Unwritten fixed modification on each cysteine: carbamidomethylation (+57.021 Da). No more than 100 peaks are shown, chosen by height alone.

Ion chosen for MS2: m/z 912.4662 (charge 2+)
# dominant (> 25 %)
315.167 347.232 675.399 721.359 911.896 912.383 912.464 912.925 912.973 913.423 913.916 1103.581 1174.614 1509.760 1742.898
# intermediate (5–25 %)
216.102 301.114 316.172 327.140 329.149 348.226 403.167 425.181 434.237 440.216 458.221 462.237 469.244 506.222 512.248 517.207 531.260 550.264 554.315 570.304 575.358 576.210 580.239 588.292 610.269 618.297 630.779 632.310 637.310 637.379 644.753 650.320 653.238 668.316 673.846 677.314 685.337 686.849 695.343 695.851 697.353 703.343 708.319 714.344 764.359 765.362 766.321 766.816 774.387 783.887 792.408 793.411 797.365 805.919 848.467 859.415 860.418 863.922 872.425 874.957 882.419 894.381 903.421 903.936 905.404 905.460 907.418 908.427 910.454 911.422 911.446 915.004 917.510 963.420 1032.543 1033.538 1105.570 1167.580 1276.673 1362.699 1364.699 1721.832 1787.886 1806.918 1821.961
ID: SQVFSTAADNQTQVSIK - 99%
Theoretical neutral mass: 1822.9061 Da; Cleavages seen: 9 of 16; Organism: Plasmodium berghei; Neutral mass: 1822.918 Da; Residues whose order the peaks leave open: S1-Q2, S5-T6, N10-Q11, T12-V14, S15-K17
Annotated peaks: 216.102 [b2], 301.114 [int(ADN)], 315.167 [b3], 316.172 [b3 13C], 347.232 [y3], 462.237 [b4], 531.260 [b5-H2O], 632.310 [b6-H2O], 650.320 [b6], 675.399 [y6], 703.343 [b7-H2O], 721.359 [b7], 774.387 [b8-H2O], 792.408 [b8], 793.411 [b8 13C], 903.936 [parent-NH3++], 907.418 [b9], 908.427 [b9 13C], 912.464 [parent++], 912.973 [parent++ 13C], 917.510 [y8], 1032.543 [y9], 1033.538 [y9 13C], 1103.581 [y10], 1174.614 [y11], 1362.699 [y13], 1509.760 [y14]

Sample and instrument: The protease used was trypsin. For these measurements the instrument was timsTOF Pro.